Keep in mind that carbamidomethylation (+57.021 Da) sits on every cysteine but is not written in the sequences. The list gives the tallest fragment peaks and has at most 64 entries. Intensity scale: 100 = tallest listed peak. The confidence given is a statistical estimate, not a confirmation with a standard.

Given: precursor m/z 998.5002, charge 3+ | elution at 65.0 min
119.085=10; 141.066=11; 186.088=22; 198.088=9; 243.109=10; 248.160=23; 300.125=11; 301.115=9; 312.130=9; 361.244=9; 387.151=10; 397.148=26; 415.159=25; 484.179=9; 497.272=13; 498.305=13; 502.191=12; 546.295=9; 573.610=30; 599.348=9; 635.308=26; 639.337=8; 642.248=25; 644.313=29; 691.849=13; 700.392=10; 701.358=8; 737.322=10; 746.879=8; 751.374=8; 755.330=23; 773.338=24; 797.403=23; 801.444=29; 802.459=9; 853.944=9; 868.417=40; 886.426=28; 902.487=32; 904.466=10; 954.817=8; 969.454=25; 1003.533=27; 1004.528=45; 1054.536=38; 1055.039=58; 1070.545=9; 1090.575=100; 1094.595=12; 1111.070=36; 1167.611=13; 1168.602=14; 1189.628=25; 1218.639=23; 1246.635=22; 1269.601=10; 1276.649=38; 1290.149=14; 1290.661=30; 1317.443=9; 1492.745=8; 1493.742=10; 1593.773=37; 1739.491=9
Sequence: GGAGGDSGTLLTAQTITSESVSTTTTTHITK
Assignment confidence: high, 99%
Mods: none; Chemical formula: C123H209N35O51; Calculated monoisotopic mass: 2992.4837 Da; Species: Homo sapiens; Measured neutral mass: 2992.479 Da; Residues the ladder does not order: G1-A3, G8-T9, T12-Q14, S18-E19, T30-K31
Peak labels: 186.088 = b3 | 243.109 = b4 | 248.160 = y2 | 300.125 = b5 | 301.115 = int. AGGD | 361.244 = y3 | 397.148 = b6-18 | 415.159 = b6 | 484.179 = b7-18 | 498.305 = y4 | 502.191 = b7 | 599.348 = y5 | 642.248 = b9-18 | 700.392 = y6 | 746.879 = y14^2 | 755.330 = b10-18 | 773.338 = b10 | 797.403 = y15^2 | 801.444 = y7 | 853.944 = y16^2 | 868.417 = b11-18 | 886.426 = b11 | 902.487 = y8 | 904.466 = y17^2 | 969.454 = b12-18 | 1003.533 = y9 | 1054.536 = y20^2 | 1055.039 = y20^2 iso1 | 1090.575 = y10 | 1111.070 = y21^2 | 1167.611 = y22^2 | 1189.628 = y11 | 1246.635 = y24^2 | 1269.601 = b15-18 | 1276.649 = y12 | 1290.149 = y25^2 | 1290.661 = y25^2 iso1 | 1492.745 = y14 | 1493.742 = y14 iso1 | 1593.773 = y15

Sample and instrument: The origin of the sample is Homo sapiens. Experimental condition: strain: Jurkat; extract: K-GG peptide immunoprecipitation; method: SILAC triple labelling (light/medium/heavy), basic reversed-phase fractionation; fraction: basic reversed-phase fraction 6. Frag. method: HCD.